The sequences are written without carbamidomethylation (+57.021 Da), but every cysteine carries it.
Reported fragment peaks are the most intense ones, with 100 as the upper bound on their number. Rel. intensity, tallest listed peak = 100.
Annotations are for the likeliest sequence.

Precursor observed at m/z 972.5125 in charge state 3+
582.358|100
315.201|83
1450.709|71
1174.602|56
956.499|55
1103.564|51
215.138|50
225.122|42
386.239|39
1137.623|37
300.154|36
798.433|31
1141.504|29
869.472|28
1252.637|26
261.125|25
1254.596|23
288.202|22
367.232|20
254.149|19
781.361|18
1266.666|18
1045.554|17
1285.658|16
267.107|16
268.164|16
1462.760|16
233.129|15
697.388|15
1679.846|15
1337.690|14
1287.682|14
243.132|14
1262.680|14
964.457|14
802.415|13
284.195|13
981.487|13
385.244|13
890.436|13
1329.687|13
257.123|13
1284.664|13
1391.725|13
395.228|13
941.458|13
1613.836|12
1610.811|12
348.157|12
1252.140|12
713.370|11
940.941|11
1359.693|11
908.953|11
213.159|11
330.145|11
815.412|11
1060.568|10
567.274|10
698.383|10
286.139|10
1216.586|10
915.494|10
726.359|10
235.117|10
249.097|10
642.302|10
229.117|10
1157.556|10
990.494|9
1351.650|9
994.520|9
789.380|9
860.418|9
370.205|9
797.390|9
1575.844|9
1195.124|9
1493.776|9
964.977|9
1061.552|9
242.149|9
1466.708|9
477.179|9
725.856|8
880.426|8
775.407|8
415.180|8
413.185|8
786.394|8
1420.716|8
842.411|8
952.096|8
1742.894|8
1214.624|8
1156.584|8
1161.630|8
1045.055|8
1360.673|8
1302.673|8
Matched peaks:
315.201	y3+ +PAK
386.239	y4+ +A
582.358	y6+ +PV
697.388	y7+ +D
798.433	y8+ +T
869.472	y9+ +A
956.499	y10+ +S
1103.564	y11+ +F
1287.682	y13+ +IA
1613.836	y17+
1045.055	y21++
1252.140	y25++
243.132	b2+ +EL
300.154	b3+ +G
1174.602	b11+
1302.673	b12+ +Q
1359.693	b13+ +G
225.122	b2-H2O+
395.228	b4-H2O+
567.274	b6-H2O+
1156.584	b11-H2O+
1284.664	b12-H2O+
1610.811	b16-H2O+
215.138	a2+
229.117	int LD
235.117	int PH
242.149	int LQ
268.164	int PVA
284.195	int LGL
286.139	int GLD
415.180	int DGLE
1045.554	y21++ isotope
1252.637	y25++ isotope
1285.658	b12-H2O+ isotope
Rank 1: ELGLDGLEPHLQGPTAIAFSATDPVAPAK
Posterior probability: 99%
PTMs: none
Chemical formula: C131H207N33O42
Share of listed intensity explained: 50%
Cleavages seen: 16 of 28
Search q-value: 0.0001
Observed mass: 2914.516 Da

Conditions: Species of origin: Moorella thermoacetica ATCC 39073. Sample conditions: strain: ATCC 39073; material: spores; treatment: sporulation at 55 °C; medium: meat liver agar; extract: total spore protein extract. Proteins were digested with trypsin. Note that the data were acquired on Exactive Plus with HCD fragmentation.